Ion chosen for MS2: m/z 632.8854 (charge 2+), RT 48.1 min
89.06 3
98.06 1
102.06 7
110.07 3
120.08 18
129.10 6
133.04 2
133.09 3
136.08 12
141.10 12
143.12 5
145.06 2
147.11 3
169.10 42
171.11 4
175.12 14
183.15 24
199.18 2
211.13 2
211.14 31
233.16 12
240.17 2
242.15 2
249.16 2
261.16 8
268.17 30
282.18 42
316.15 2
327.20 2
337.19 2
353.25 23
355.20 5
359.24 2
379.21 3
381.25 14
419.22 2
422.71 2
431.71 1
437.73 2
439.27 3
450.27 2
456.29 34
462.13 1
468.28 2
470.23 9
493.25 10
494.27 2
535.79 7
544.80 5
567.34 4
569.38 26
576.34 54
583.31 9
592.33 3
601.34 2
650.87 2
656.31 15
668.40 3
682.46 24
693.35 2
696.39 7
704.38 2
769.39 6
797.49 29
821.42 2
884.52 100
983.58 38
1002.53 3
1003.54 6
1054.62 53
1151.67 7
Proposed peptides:
1. LPAVSDILPAIR (secure)
Molecular formula: C58H101N15O16
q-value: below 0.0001
Protein: Uncharacterized protein (NEZAVI_LOCUS11039, A0A9P0MP64)
Residues: 1648-1659
Taxon: Nezara viridula
Order taken from the database: A10-I11
Ion assignments: 884.52 -> y8 | 576.34 -> y11++ | 1054.62 -> y10 | 169.10 -> internal PA | 282.18 -> b3 | 983.58 -> y9 | 456.29 -> y4 | 211.14 -> b2 | 268.17 -> internal PAV | 797.49 -> y7 | 569.38 -> y5 | 183.15 -> a2 | 682.46 -> y6 | 353.25 -> a4 | 175.12 -> y1 | 381.25 -> b4 | 141.10 -> internal PA-CO | 470.23 -> internal PAVSD | 583.31 -> b6 | 1151.67 -> y11 | 696.39 -> b7 | 355.20 -> internal PAVS | 143.12 -> internal AV-CO | 171.11 -> internal AV | 567.34 -> y11-H2O++ | 439.27 -> y4-NH3 | 668.40 -> a7 | 316.15 -> internal SDI | 468.28 -> b5 | 450.27 -> b5-H2O | 359.24 -> y3

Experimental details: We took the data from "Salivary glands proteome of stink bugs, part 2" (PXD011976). In terms of species, the sample is from Nezara viridula. Sample conditions: material: salivary glands; sex and stage: mature female; extract: soluble protein extract, trypsin digest. The protease used was trypsin. Mass spectrometer used: Q Exactive Plus.